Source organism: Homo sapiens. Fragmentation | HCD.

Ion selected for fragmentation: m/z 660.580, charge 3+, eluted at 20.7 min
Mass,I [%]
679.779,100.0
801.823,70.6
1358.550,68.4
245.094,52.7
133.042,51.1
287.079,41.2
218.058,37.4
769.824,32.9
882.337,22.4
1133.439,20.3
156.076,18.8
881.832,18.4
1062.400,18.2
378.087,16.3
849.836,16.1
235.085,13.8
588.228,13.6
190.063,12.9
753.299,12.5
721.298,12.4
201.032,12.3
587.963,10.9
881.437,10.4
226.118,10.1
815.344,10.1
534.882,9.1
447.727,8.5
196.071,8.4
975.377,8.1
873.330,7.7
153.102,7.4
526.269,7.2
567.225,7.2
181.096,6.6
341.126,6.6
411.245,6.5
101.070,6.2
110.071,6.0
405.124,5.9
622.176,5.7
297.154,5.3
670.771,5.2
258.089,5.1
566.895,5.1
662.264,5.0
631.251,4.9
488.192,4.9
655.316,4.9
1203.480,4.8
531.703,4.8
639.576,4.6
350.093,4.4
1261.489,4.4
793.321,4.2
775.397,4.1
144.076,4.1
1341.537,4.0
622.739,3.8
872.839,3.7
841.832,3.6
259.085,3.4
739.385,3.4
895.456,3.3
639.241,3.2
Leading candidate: GC(+57.02)C(+57.02)PM(+15.99)PQASC(+57.02)C(+57.02)EDRVH (0.99)
Molecular formula: C74H118N26O28S5; Intensity explained: 82%; Source protein: Progranulin (GRN, P28799); Protein positions: 148-163; Protein's organism: Homo sapiens; Residues the ladder does not order: G1-C2, R14-V15
Annotated peaks:
y(1) +H	156.076
y(3) +RV	411.245
y(4) +D	526.269
y(5) +E	655.316
y(6) +C(+57.02)	815.344
y(7) +C(+57.02)	975.377
y(7)++	488.192
y(8) +S	1062.400
y(8)++	531.703
y(9) +A	1133.439
y(9)++	567.225
y(10) +Q	1261.489
y(10)++	631.251
y(11) +P	1358.550
y(11)++	679.779
y(12)++ +M(+15.99)	753.299
y(13)++ +P	801.823
y(13)+++	534.882
y(14)++ +C(+57.02)	881.832
y(14)+++	588.228
b(2) +GC(+57.02)	218.058
b(3) +C(+57.02)	378.087
b(5) +PM(+15.99)	622.176
y(10)-NH3++	622.739
y(11)-NH3	1341.537
y(11)-H2O++	670.771
y(12)-CH4SO++	721.298
y(13)-CH4SO++	769.824
y(13)-NH3++	793.321
y(14)-CH4SO++	849.836
y(14)-H2O++	872.839
y(14)-NH3++	873.330
a(2)	190.063
a(3)	350.093
prec-CH4SO+++	639.241
int PQ	226.118
int PM(+15.99)	245.094
int C(+57.02)P	258.089
int PQA	297.154
int C(+57.02)PM(+15.99)	405.124
Q immonium	101.070
H immonium	110.071
C(cam) immonium	133.042
prec-CH4SO+++ M+1	639.576
y(14)++ M+1	882.337